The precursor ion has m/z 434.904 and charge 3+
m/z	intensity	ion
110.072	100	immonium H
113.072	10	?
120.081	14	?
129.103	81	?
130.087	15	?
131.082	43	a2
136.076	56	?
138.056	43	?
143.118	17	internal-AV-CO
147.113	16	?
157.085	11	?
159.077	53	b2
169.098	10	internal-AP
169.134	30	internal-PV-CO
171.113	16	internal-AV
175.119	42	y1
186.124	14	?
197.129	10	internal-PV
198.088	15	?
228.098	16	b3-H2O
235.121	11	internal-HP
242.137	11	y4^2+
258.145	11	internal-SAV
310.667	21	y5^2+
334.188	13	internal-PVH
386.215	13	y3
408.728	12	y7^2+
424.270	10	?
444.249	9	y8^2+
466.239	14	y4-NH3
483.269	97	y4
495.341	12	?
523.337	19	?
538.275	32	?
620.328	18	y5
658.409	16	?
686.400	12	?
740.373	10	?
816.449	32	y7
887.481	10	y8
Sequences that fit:
  TGSAVAPVHPPNR: firm, 99%
PTMs: none
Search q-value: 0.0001
Protein match: Proline-, glutamic acid- and leucine-rich protein 1 (PELP1, Q8IZL8)
Position in protein: 49-61
Organism: Homo sapiens
Measured neutral mass: 1301.690 Da

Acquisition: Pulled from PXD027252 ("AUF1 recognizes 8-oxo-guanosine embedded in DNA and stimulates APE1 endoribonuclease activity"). The sample comes from Homo sapiens. Protein cleavage by trypsin. Instrument used: Q Exactive. Fragmentation used: HCD.